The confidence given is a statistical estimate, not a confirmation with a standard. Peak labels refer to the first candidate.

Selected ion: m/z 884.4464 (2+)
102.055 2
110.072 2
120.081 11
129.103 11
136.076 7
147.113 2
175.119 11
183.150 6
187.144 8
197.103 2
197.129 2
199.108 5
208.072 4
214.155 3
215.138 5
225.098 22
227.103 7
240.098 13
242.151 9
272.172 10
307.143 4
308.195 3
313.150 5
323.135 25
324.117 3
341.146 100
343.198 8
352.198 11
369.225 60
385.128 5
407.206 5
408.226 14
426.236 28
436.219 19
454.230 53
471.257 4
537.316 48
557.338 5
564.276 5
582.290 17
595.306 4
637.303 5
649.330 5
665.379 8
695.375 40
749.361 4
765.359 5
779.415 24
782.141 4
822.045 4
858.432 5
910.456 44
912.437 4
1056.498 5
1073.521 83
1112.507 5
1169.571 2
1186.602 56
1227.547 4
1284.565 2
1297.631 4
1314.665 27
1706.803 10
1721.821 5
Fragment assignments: 136.076 immonium Y, 175.119 y1, 187.144 TL-CO internal, 197.129 TL-H2O internal, 214.155 LQ-CO internal, 215.138 TL internal, 240.098 b2, 242.151 LQ internal, 272.172 y2, 313.150 a3, 323.135 b3-H2O, 324.117 b3-NH3, 341.146 b3, 343.198 QTL internal, 352.198 y3-NH3, 369.225 y3, 426.236 a4, 436.219 b4-H2O, 454.230 b4, 471.257 QTLQ internal, 537.316 y5, 564.276 b5-H2O, 582.290 b5, 649.330 y11-NH3++, 665.379 y6, 695.375 b6, 779.415 y7, 858.432 b7, 910.456 y8, 1056.498 y9-NH3, 1073.521 y9, 1169.571 y10-NH3, 1186.602 y10, 1297.631 y11-NH3, 1314.665 y11
Candidate: [Gln->pyro-Glu]-QQTLQLYMNQPAPPR - 99%
Mods: cyclisation to pyroglutamate on the N-terminus
Molecular formula: C78H122N22O23S
Error: +0.5 ppm
Matched intensity: 82%
Precursor neutral mass: 1766.878 Da
Residues the ladder does not order: Q1-Q2, P11-A12

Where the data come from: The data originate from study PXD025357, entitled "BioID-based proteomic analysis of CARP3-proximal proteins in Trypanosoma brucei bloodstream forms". The specimen is from Trypanosoma brucei. The study asks which proteins lie close to the flagellar tip protein CARP3, which is needed for social motility and tsetse fly salivary gland colonization in Trypanosoma brucei. Sample conditions: material: cells; time: bloodstream form. Enzyme used for proteolysis: trypsin. The data come from Q Exactive. Fragments with a clear isotope pattern were recalculated as singly charged ions.